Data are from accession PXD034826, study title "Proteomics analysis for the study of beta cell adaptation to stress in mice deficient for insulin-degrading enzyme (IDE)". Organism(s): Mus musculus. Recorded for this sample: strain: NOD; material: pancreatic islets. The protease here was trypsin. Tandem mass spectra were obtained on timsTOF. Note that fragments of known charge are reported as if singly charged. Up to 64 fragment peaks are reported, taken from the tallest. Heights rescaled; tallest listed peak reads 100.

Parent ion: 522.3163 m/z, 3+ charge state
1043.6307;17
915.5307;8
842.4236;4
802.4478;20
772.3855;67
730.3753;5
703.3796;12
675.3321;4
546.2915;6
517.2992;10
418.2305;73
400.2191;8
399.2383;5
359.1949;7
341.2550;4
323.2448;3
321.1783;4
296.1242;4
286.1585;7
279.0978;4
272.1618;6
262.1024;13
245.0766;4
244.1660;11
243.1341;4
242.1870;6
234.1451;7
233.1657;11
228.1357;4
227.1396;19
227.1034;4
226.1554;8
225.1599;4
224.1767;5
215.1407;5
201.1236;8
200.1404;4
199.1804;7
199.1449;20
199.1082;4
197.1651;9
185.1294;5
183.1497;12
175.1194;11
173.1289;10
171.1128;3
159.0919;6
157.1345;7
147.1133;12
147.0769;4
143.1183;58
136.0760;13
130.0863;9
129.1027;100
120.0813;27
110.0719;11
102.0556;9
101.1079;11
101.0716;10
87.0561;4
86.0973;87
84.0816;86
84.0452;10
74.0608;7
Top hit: KLVVPSPDVLKAGNK
P(correct): 0.40
Next best: something unlisted, probability 0.60
What each peak is:
mz,ion
129.1027,y1-H2O
86.0973,imm(L/I)
84.0816,imm(K-NH3)
147.1133,y1
101.1079,a1
130.0863,y1-NH3
74.0608,y1^2+
242.1870,b2
224.1767,b2-H2O
87.0561,imm(N)
225.1599,b2-NH3
341.2550,b3
323.2448,b3-H2O